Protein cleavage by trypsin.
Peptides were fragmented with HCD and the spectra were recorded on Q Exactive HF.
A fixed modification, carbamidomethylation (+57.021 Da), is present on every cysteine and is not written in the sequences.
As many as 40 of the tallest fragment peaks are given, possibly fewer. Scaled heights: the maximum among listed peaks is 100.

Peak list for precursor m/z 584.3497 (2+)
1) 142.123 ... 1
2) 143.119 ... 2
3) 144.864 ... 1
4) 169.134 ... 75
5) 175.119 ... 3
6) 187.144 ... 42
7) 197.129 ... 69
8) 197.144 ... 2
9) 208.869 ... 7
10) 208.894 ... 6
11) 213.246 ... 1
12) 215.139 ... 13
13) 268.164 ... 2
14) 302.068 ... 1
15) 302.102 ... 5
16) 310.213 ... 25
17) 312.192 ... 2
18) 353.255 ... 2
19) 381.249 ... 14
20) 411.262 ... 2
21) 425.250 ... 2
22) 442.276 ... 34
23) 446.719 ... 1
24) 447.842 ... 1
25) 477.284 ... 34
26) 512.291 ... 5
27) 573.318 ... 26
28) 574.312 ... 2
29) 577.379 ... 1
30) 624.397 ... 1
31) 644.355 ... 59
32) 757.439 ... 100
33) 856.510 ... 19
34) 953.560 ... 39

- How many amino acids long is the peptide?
  11 residues long.

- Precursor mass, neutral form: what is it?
  1166.685 Da; that is (m/z − 1.00728) times 2.

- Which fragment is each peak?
  175.119: y1
187.144: a2
197.129: b2-H2O
215.139: b2
268.164: internal PAV
310.213: internal LPV
312.192: b3
381.249: internal PVLA
411.262: b4
425.250: y4-NH3
442.276: y4
477.284: y9^2+
512.291: internal PVLAM
573.318: y5
644.355: y6
757.439: y7
856.510: y8
953.560: y9

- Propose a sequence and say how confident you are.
  TLPVLAMPAVR
Confidence in the match: confident, 99%

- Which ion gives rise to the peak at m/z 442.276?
  m/z 442.276, ion y4, the last 4 residues (PAVR), charge 1+.